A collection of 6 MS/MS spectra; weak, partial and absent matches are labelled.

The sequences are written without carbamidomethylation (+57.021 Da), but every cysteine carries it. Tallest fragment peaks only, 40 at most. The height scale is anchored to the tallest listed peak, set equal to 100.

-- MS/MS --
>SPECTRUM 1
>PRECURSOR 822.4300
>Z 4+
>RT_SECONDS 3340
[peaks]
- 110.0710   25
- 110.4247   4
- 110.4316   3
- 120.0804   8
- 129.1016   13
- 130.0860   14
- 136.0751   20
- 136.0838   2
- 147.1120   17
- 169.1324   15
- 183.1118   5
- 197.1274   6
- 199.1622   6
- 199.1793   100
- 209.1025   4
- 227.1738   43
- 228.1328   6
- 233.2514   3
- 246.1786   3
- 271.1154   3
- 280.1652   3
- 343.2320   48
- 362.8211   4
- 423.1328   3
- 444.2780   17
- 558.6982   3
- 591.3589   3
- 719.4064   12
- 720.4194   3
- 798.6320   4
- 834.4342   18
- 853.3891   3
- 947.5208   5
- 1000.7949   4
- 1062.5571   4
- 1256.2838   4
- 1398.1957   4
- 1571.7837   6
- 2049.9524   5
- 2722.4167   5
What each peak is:
| m/z | ion |
|---|---|
| 147.1120 | y1 +K |
| 246.1786 | y2 +V |
| 343.2320 | y3 +P |
| 444.2780 | y4 +T |
| 719.4064 | y6 +QF |
| 834.4342 | y7 +D |
| 947.5208 | y8 +L |
| 227.1738 | b2 +LL |
| 129.1016 | y1-H2O |
| 130.0860 | y1-NH3 |
| 199.1793 | a2 |
| 169.1324 | internal PV-CO |
| 197.1274 | internal PV |
| 209.1025 | internal AH |
| 228.1328 | internal LN |
| 110.0710 | immonium H |
| 120.0804 | immonium F |
| 136.0751 | immonium Y |
Proposed peptides:
1. LLLNNDNLLREGAAHAFAQYNLDQFTPVK selected as M+1, probability 0.55
2. LLLNNDNLLREGAAHAFAQYN[Deamidated]LDQFTPVK, probability 0.30
3. other, probability 0.15

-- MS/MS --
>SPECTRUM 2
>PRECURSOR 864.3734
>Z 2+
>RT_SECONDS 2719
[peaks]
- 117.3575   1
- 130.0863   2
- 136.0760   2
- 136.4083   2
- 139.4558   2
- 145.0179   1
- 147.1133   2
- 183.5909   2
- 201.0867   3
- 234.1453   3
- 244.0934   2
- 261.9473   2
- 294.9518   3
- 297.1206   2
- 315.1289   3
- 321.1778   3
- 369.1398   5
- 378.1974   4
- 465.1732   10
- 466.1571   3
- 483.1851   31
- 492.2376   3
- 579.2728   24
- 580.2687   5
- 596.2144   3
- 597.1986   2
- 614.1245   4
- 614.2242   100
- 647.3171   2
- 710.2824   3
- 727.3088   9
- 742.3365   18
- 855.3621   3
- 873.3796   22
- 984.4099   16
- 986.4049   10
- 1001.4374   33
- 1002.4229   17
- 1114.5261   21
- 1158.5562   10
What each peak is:
| m/z | ion |
|---|---|
| 147.1133 | y1 +K |
| 234.1453 | y2 +S |
| 321.1778 | y3 +S |
| 378.1974 | y4 +G |
| 492.2376 | y5 +N |
| 579.2728 | y6 +S |
| 742.3365 | y7 +Y |
| 873.3796 | y8 +M |
| 1001.4374 | y9 +Q |
| 1114.5261 | y10 +I |
| 369.1398 | b4 |
| 483.1851 | b5 +N |
| 614.2242 | b6 +M |
| 727.3088 | b7 +I |
| 855.3621 | b8 +Q |
| 986.4049 | b9 +M |
| 130.0863 | y1-NH3 |
| 984.4099 | y9-NH3 |
| 465.1732 | b5-H2O |
| 466.1571 | b5-NH3 |
| 596.2144 | b6-H2O |
| 597.1986 | b6-NH3 |
| 710.2824 | b7-NH3 |
| 201.0867 | internal AE |
| 244.0934 | internal EN |
| 297.1206 | internal AEN-H2O |
| 315.1289 | internal AEN |
| 136.0760 | immonium Y |
Proposed peptides:
1. [Gln->pyro-Glu]-QGAENMIQMYSNGSSK, probability 0.99
Mass error: +1.8 ppm | Matched intensity: 87%

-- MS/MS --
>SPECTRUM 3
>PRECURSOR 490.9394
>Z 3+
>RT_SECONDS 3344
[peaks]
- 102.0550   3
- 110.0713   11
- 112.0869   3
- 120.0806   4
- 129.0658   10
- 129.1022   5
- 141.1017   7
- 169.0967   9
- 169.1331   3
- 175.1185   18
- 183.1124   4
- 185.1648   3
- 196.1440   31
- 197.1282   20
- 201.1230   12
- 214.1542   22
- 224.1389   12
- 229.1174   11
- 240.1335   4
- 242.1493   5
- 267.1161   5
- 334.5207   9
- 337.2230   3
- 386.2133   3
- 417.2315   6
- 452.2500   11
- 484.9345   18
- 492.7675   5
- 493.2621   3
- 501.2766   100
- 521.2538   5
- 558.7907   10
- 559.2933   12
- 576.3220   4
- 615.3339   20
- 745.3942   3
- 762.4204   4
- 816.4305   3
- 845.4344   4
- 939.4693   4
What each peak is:
| m/z | ion |
|---|---|
| 175.1185 | y1 +R |
| 576.3220 | y5 |
| 762.4204 | y7 +SV |
| 417.2315 | y8^2 +A |
| 501.2766 | y10^2 +PA |
| 558.7907 | y11^2 +D |
| 615.3339 | y12^2 +L |
| 242.1493 | b2 +QI |
| 559.2933 | y5-NH3 |
| 745.3942 | y7-NH3 |
| 816.4305 | y8-NH3 |
| 492.7675 | y10-NH3^2 |
| 224.1389 | b2-H2O |
| 337.2230 | b3-H2O |
| 452.2500 | b4-H2O |
| 214.1542 | a2 |
| 484.9345 | precursor-H2O^3 |
| 141.1017 | internal PA-CO |
| 169.0967 | internal PA |
| 183.1124 | internal VT-H2O |
| 201.1230 | internal VT |
| 229.1174 | internal LD |
| 240.1335 | internal PAA |
| 112.0869 | immonium R-NH3 |
Proposed peptides:
1. QILDPAASVTGSRR, probability 0.99
Mass error: +0.9 ppm | Matched intensity: 71%

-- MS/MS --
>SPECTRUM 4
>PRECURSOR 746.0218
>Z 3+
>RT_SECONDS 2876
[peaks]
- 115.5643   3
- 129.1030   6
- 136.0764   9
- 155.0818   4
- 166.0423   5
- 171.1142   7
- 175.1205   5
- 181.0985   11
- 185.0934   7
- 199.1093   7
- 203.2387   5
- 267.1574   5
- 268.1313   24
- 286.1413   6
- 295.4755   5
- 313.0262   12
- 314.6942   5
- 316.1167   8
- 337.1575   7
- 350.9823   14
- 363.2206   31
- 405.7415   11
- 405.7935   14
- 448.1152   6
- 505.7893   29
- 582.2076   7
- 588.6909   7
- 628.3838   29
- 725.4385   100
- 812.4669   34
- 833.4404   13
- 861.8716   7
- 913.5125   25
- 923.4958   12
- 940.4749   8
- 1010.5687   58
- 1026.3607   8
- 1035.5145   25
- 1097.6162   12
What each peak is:
| m/z | ion |
|---|---|
| 175.1205 | y1 +R |
| 628.3838 | y6 |
| 314.6942 | y6^2 |
| 725.4385 | y7 +P |
| 363.2206 | y7^2 |
| 812.4669 | y8 +S |
| 913.5125 | y9 +T |
| 1010.5687 | y10 +P |
| 505.7893 | y10^2 |
| 1097.6162 | y11 +S |
| 1026.3607 | b10 |
| 155.0818 | internal PG |
| 171.1142 | internal PT-CO |
| 181.0985 | internal PT-H2O |
| 185.0934 | internal SP |
| 199.1093 | internal PT |
| 268.1313 | internal SPT-H2O |
| 286.1413 | internal SPT |
| 316.1167 | internal DEA |
| 136.0764 | immonium Y |
Proposed peptides:
1. GSDNSSYDEALSPTSPGPLSVR, probability 0.90
Mass error: +6.5 ppm | Matched intensity: 71%

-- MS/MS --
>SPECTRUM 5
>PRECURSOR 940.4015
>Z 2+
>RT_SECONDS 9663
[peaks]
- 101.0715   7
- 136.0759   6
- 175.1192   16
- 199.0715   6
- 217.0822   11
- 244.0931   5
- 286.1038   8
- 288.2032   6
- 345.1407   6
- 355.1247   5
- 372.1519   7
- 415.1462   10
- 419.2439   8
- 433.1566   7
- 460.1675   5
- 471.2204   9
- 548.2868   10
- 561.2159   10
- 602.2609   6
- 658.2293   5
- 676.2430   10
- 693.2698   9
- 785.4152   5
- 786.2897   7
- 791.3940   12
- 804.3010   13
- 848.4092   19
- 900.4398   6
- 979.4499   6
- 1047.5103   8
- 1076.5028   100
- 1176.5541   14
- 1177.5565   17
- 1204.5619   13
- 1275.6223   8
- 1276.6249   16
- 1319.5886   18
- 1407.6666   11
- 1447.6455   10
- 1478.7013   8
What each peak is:
| m/z | ion |
|---|---|
| 175.1192 | y1 +R |
| 288.2032 | y2 +I |
| 419.2439 | y3 +M |
| 548.2868 | y4 +E |
| 791.3940 | y6 +GW |
| 848.4092 | y7 +G |
| 979.4499 | y8 +M |
| 1076.5028 | y9 +P |
| 1204.5619 | y10 +Q |
| 1319.5886 | y11 +D |
| 1447.6455 | y12 +Q |
| 217.0822 | b2 +N[Deamidated]T |
| 433.1566 | b4 +SE |
| 561.2159 | b5 +Q |
| 676.2430 | b6 +D |
| 804.3010 | b7 +Q |
| 199.0715 | b2-H2O |
| 286.1038 | b3-H2O |
| 415.1462 | b4-H2O |
| 658.2293 | b6-H2O |
| 786.2897 | b7-H2O |
| 244.0931 | internal QD |
| 345.1407 | internal SEQ |
| 372.1519 | internal QDQ |
| 460.1675 | internal SEQD |
| 101.0715 | immonium Q |
Proposed peptides:
1. N[Deamidated]TSEQDQPMGGWEMIR, probability 0.99
Mass error: +0.4 ppm | Matched intensity: 72%

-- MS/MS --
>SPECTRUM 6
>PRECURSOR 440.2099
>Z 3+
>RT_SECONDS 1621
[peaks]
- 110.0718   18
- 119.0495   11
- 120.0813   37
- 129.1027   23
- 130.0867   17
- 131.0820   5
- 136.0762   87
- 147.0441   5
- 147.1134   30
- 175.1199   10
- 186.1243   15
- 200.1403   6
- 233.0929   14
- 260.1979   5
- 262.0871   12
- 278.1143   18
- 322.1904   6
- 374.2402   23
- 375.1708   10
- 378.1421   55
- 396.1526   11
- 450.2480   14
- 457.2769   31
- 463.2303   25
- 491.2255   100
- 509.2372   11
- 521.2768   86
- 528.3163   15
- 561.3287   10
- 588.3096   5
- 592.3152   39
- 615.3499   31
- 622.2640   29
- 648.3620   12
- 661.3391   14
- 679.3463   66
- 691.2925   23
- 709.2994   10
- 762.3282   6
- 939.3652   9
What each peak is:
| m/z | ion |
|---|---|
| 147.1134 | y1 +K |
| 260.1979 | y2 +I |
| 374.2402 | y3 +N |
| 521.2768 | y4 +M[Oxidation] |
| 592.3152 | y5 +A |
| 679.3463 | y6 +S |
| 396.1526 | b3 +EEH |
| 509.2372 | b4 +L |
| 129.1027 | y1-H2O |
| 130.0867 | y1-NH3 |
| 457.2769 | y4-CH4SO |
| 528.3163 | y5-CH4SO |
| 615.3499 | y6-CH4SO |
| 661.3391 | y6-H2O |
| 378.1421 | b3-H2O |
| 491.2255 | b4-H2O |
| 622.2640 | b5-H2O |
| 709.2994 | b6-H2O |
| 262.0871 | internal M[Oxidation]N |
| 375.1708 | internal M[Oxidation]NI |
| 110.0718 | immonium H |
Proposed peptides:
1. EEHLMSAM[Oxidation]NIK, probability 0.99
Mass error: +1.6 ppm | Matched intensity: 67%

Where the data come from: The sample material stems from Homo sapiens. The digest was prepared with trypsin. The fragmentation method was HCD.